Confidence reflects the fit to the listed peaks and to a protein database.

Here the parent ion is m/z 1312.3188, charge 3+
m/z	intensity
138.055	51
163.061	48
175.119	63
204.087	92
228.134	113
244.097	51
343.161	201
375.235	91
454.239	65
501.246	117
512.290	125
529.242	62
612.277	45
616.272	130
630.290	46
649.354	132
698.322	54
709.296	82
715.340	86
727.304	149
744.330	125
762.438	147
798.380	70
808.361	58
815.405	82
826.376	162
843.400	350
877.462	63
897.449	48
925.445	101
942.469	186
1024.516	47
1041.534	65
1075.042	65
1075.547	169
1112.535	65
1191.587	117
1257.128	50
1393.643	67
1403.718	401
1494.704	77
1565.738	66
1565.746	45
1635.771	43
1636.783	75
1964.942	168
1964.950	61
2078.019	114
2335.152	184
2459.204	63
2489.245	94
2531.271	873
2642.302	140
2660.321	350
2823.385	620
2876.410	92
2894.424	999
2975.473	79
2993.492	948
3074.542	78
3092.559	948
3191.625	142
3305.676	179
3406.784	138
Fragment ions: 175.119 y1, 375.235 y3, 512.290 y4, 649.354 y5, 762.438 y6, 877.462 y7, 1191.587 y10, 1393.643 y12, 1494.704 y13, 1565.738 y14, 1636.783 y15, 1964.942 y19, 2078.019 y20, 1075.042 y21 2+, 2335.152 y22, 2531.271 y24, 2660.321 y25, 2823.385 y26, 2894.424 y27, 2993.492 y28, 3092.559 y29, 3191.625 y30, 3305.676 y31, 228.134 b2, 343.161 b3, 529.242 b4, 630.290 b5, 744.330 b6, 843.400 b7, 942.469 b8, 1041.534 b9, 1257.128 y24-H2O 2+, 2642.302 y25-H2O, 2876.410 y27-H2O, 2975.473 y28-H2O, 3074.542 y29-H2O, 612.277 b5-H2O, 727.304 b6-NH3, 826.376 b7-NH3, 925.445 b8-NH3, 1024.516 b9-NH3, 501.246 a4, 815.405 a7
Sequence: VQDWTNVVVAYEPVWAIGTGLAATSDDAQDIHHSIR
Confidence: firm, 99%
Runners-up: none close
Molecular formula: C175H264N48O56
Calculated mass: 3933.9286 Da
Error: +1.5 ppm
Bond coverage: 26 of 35
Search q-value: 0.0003
Neutral mass: 3933.935 Da
Order taken from the database: V1-Q2, P13-V14, G18-L21, S25-D26, D27-Q29, S34-I35

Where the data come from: Proteolysis: trypsin.